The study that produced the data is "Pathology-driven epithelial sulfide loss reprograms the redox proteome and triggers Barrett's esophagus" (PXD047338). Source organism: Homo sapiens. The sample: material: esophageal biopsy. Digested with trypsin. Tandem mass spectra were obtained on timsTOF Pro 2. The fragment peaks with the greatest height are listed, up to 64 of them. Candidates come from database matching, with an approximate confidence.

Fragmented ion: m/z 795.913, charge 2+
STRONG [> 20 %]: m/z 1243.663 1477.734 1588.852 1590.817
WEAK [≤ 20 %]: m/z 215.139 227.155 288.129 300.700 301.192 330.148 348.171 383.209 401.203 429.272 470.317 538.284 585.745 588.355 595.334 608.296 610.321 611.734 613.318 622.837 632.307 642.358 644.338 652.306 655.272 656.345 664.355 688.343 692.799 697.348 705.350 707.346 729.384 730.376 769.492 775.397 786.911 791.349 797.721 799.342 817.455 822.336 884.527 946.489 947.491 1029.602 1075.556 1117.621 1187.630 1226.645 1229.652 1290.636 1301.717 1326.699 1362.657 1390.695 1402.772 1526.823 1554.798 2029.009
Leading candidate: ISM(ox)PDFDLNLKGPK, probability 90%
Modified residues: oxidation on M3 | Chemical formula: C71H115N17O22S | Intensity explained: 58% | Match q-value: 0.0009 | From protein: Neuroblast differentiation-associated protein AHNAK (AHNAK, Q09666) | Protein positions: 3671-3684 | Neutral mass: 1589.811 Da
Fragment matches: 1590.82 (p+), 1243.66 (y11+), 1477.73 (y13+), 1390.70 (y12+), 330.15 (b3-H2O+), 884.53 (y8+), 786.91 (p-H2O++), 769.49 (y7+), 1326.70 (y12-CH4SO+), 1226.65 (y11-NH3+), 730.38 (y13-H2O++), 301.19 (y3+), 1290.64 (b11+), 822.34 (b7+)